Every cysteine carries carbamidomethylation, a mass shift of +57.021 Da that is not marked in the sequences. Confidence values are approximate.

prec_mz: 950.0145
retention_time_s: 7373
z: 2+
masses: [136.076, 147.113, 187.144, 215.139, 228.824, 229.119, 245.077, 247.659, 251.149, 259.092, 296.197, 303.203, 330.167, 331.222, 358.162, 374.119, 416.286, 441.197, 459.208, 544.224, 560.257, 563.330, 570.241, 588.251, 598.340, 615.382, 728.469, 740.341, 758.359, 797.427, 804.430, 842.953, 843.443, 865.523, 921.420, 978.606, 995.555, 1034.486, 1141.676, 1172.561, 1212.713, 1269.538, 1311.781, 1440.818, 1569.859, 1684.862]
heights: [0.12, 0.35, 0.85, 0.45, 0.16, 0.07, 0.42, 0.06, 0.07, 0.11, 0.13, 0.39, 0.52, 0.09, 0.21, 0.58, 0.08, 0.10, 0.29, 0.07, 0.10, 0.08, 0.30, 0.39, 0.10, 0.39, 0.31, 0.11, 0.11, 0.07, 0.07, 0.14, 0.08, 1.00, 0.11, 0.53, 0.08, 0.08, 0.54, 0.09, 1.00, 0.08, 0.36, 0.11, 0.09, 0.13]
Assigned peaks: Y immonium = 136.076, y1 = 147.113, a2 = 187.144, b2 = 215.139, internal LD = 229.119, internal DE = 245.077, internal LH = 251.149, internal EE = 259.092, y3 = 303.203, b3 = 330.167, internal LDE = 358.162, internal DEE = 374.119, y4 = 416.286, b4-H2O = 441.197, b4 = 459.208, a5 = 560.257, b5-H2O = 570.241, b5 = 588.251, y11-NH3^2 = 598.340, y6 = 615.382, y7 = 728.469, b7-H2O = 740.341, b7 = 758.359, y15^2 = 842.953, y8 = 865.523, b8 = 921.420, y9 = 978.606, y10 = 1141.676, y11 = 1212.713, y12 = 1311.781, y13 = 1440.818, y14 = 1569.859
Candidates, best first:
  TLDEEVAYLHLAQLGVK (99%)
Mods: none
Elemental formula: C86H139N21O27
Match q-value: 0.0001
Protein match: Adenosylhomocysteinase (ahcy-1, P27604)
Residues: 394-410
Residues the ladder does not order: T1-L2, A12-Q13, G15-V16

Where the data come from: The sample is from Caenorhabditis elegans. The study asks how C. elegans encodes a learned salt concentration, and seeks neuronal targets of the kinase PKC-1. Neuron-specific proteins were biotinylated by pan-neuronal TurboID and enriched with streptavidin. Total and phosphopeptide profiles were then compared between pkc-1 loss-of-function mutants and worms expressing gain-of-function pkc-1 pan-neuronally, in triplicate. Sample details: material: whole animals, neuronal proteins labelled by TurboID; genotype: pkc-1(nj3) loss of function; pan-neuronal TurboID; time: young adult; extract: streptavidin-enriched proteins, total peptides. Proteolysis was carried out with trypsin. The spectra come from Q Exactive HF, and fragmentation was by HCD.